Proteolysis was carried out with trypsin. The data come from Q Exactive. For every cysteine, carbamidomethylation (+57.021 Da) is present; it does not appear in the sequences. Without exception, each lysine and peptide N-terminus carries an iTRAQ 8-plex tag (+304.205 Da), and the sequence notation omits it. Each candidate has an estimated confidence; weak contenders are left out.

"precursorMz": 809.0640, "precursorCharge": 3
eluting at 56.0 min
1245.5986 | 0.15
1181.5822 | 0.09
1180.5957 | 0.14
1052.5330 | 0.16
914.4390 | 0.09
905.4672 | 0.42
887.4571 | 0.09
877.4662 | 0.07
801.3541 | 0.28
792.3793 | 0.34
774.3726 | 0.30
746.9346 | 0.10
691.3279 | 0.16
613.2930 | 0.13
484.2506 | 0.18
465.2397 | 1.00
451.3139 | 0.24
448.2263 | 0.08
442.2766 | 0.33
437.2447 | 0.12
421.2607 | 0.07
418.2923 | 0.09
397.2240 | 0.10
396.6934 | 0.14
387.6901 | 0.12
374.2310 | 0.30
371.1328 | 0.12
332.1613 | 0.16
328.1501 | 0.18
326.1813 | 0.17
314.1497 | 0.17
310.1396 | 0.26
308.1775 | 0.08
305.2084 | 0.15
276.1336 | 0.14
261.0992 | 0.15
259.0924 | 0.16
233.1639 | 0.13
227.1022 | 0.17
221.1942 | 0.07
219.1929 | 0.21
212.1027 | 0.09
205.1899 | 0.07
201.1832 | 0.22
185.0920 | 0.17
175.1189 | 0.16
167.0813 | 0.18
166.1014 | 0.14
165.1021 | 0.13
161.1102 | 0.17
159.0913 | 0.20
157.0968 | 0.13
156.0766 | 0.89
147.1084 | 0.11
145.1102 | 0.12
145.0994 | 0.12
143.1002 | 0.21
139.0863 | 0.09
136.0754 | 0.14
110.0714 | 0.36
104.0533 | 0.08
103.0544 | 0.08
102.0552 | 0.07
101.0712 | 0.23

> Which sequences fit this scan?
- CPETLFQPSFIGMESAGIH | very strong, 99%

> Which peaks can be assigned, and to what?
101.0712  Imm-Q
102.0552  Imm-E
104.0533  Imm-M
110.0714  Imm-H
156.0766  y1
157.0968  internal PS-CO
167.0813  internal PS-H2O
185.0920  internal PS
227.1022  internal PE
276.1336  internal FQ
310.1396  internal PET-H2O
314.1497  internal PSF-H2O
326.1813  y3
328.1501  internal PET
332.1613  internal PSF
437.2447  a1
465.2397  b1
484.2506  y5
613.2930  y6
774.3726  b4-H2O
792.3793  b4
801.3541  y8
887.4571  b5-H2O
905.4672  b5
914.4390  y9
1052.5330  b6
1180.5957  b7
1245.5986  y12

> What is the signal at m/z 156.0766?
The m/z 156.0766 peak is y1, meaning the last residue (H), charge 1+.

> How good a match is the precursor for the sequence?
The calculated m/z comes out at 809.0660, for an error of -2.4 ppm.

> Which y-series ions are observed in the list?
y1, y3, y5, y6, y8, y9 and y12.

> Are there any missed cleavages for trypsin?
No, none.